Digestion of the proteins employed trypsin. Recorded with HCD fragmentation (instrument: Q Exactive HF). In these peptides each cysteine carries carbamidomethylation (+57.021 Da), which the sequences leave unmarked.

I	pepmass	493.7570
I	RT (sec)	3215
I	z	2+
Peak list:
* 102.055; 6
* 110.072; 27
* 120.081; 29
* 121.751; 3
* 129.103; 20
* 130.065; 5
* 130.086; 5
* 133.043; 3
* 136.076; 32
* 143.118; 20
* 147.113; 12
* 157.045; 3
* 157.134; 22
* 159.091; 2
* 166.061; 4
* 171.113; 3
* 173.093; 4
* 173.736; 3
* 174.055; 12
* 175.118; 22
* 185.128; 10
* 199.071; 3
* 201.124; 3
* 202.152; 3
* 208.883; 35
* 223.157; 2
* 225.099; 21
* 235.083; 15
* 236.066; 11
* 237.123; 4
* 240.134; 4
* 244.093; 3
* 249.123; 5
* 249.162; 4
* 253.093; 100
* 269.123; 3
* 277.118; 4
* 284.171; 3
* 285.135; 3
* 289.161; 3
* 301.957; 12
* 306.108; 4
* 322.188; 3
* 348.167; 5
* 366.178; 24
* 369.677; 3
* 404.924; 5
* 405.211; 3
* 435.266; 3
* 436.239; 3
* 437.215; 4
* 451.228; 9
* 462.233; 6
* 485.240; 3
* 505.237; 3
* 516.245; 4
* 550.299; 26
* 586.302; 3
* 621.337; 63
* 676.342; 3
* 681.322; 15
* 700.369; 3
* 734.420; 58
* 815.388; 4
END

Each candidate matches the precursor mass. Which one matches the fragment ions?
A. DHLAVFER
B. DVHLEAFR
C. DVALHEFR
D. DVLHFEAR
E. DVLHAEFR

Answer: A

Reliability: confident
Peak identities:
- 102.055: immonium E
- 110.072: immonium H
- 120.081: immonium F
- 143.118: AV-CO internal
- 157.134: LA-CO internal
- 171.113: AV internal
- 175.118: y1
- 185.128: LA internal
- 225.099: a2
- 235.083: b2-H2O
- 249.123: FE-CO internal
- 253.093: b2
- 277.118: FE internal
- 322.188: HLA internal
- 348.167: b3-H2O
- 366.178: b3
- 436.239: y7++
- 437.215: b4
- 451.228: y3
- 485.240: parent-NH3++
- 550.299: y4
- 621.337: y5
- 734.420: y6